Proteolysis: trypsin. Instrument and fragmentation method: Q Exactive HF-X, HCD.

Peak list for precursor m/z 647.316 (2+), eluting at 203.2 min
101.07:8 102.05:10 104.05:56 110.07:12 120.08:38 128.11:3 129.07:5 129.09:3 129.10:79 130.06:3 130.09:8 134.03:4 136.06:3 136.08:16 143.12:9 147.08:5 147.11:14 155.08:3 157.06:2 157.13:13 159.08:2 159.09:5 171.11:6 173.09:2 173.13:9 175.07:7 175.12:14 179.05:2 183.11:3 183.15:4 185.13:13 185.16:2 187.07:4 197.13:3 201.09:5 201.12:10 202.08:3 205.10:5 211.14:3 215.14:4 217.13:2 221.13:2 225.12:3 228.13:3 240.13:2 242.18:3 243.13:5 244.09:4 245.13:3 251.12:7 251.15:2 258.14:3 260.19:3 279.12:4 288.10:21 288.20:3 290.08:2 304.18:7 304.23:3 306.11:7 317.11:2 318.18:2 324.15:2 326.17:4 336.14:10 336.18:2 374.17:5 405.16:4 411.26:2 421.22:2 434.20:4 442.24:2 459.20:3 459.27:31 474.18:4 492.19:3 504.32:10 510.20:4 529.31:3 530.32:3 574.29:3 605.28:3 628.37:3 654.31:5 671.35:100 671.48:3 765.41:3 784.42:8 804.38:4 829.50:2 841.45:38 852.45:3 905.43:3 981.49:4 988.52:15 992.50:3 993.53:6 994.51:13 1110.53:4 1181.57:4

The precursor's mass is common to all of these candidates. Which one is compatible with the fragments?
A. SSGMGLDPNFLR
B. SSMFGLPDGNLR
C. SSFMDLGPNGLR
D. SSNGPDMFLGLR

Option B: SSMFGLPDGNLR.

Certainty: near certain, 99%
Explained peaks:
- 175.12: y1
- 288.20: y2
- 459.27: y4
- 574.29: y5
- 671.35: y6
- 336.18: y6^2
- 784.42: y7
- 841.45: y8
- 421.22: y8^2
- 988.52: y9
- 175.07: b2
- 306.11: b3
- 510.20: b5
- 442.24: y4-17
- 654.31: y6-17
- 157.06: b2-18
- 288.10: b3-18
- 492.19: b5-18
- 605.28: b6-18
- 147.08: a2
- 143.12: GL-28 internal
- 171.11: GL internal
- 183.15: LP-28 internal
- 205.10: FG internal
- 211.14: LP internal
- 228.13: NL internal
- 251.12: MF-28 internal
- 279.12: MF internal
- 318.18: FGL internal
- 326.17: LPD internal
- 336.14: MFG internal
- 104.05: immonium M
- 120.08: immonium F